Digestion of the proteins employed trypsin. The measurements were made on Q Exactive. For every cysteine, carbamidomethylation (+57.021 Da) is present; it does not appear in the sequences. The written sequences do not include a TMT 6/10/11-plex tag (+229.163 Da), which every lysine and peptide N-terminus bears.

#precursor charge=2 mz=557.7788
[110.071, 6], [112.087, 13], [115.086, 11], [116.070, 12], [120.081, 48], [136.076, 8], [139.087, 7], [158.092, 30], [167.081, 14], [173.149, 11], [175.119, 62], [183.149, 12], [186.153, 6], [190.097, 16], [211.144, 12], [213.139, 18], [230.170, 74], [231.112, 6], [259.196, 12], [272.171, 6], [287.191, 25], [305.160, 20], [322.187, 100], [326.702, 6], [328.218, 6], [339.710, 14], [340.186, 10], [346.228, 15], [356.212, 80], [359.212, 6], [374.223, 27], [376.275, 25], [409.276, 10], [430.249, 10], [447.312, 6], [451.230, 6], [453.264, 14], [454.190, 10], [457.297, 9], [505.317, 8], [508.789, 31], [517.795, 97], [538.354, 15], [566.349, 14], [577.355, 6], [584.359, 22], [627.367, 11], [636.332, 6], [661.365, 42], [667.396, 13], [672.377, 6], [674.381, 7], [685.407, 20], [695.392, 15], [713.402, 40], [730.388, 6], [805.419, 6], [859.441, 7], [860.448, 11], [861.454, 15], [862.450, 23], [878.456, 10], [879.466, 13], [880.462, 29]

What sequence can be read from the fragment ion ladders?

Precursor m/z 557.7788, charge 2+, neutral mass 1113.543 Da.

Start at 19.018 (water plus a proton) and follow the y series from the C-terminus:
y1 175.119: +156.101 = R
y2 322.187: +147.068 = F
y3 451.230: +129.043 = E
y5 661.365: +210.135 = a gap (could be L/I + P, in either order)
Gap between the last y ion and the whole peptide (MH+): 453.19 = a gap, not read here

b ladder from the N-terminus, baseline proton = 1.007:
b1 287.191: +286.184 = G with the terminal +229.16
b2 454.190: +166.999 = S(+79.97)

That gives GS(+79.97)(210.135 Da)EFR; these steps do not settle the rest.

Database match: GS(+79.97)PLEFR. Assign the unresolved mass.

PL accounts for the 210.135 gap (calc. 210.137).
Total: 1113.542 Da calculated, 1113.543 Da from the precursor.

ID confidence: 0.99
Interpreted peaks: [(112.087, "imm R-NH3"), (120.081, "imm F"), (158.092, "y1-NH3"), (175.119, "y1"), (183.149, "internal PL-CO"), (211.144, "internal PL"), (230.170, "cleaved tag"), (259.196, "a1"), (287.191, "b1"), (305.160, "y2-NH3"), (322.187, "y2"), (340.186, "internal PLE"), (356.212, "b2-H3PO4"), (451.230, "y3"), (453.264, "b3-H3PO4"), (454.190, "b2"), (508.789, "precursor-H3PO4 2+"), (566.349, "b4-H3PO4"), (661.365, "y5"), (695.392, "b5-H3PO4"), (730.388, "y6-H3PO4")]